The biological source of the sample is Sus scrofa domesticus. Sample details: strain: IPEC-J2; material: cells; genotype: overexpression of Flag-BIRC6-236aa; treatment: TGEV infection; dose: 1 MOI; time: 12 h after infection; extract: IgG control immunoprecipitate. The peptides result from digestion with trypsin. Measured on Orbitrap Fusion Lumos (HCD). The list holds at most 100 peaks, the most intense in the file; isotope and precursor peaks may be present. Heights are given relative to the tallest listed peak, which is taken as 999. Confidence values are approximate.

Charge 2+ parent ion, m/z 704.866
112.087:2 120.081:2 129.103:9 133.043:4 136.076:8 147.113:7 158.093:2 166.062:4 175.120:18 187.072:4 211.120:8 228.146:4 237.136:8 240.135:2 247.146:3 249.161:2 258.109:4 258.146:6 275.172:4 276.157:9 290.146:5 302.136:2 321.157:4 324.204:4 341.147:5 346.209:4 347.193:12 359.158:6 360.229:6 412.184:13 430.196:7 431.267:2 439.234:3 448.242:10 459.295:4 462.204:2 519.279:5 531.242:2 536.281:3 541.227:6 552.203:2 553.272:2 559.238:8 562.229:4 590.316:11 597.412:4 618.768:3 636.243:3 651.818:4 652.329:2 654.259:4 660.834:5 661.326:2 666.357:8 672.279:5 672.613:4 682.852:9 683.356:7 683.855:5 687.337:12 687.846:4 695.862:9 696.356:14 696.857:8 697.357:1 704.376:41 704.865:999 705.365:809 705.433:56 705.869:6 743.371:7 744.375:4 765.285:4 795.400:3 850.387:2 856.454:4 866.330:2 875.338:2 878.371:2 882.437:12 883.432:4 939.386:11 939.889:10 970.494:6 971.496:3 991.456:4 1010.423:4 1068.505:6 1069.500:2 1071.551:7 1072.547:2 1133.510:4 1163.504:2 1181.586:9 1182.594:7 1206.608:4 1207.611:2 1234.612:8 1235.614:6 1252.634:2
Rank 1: ARLE(cam)SEINTYR - 90%
Modified residues: carbamidomethylation on E4
Theoretical neutral mass: 1407.7106 Da
Matched intensity: 83%
Measured neutral mass: 1407.717 Da
Fragment annotation:
175.120	y1
439.234	y3
553.272	y4
666.357	y5
795.400	y6
882.437	y7
1068.505	y8
1181.586	y9
228.146	b2
743.371	b6
856.454	b7
970.494	b8
1071.551	b9
536.281	b9++
1234.612	b10
158.093	y1-NH3
321.157	y2-NH3
660.834	y10-NH3++
211.120	b2-NH3
324.204	b3-NH3
695.862	p-H2O++
696.356	p-NH3++
704.865	p++
112.087	Imm-R-NH3
136.076	Imm-Y
696.857	p-NH3++ M+1
697.357	p-NH3++ M+2
705.365	p++ M+1
705.869	p++ M+2
744.375	b6 M+1
971.496	b8 M+1
1069.500	y8 M+1
1072.547	b9 M+1
1182.594	y9 M+1
1235.614	b10 M+1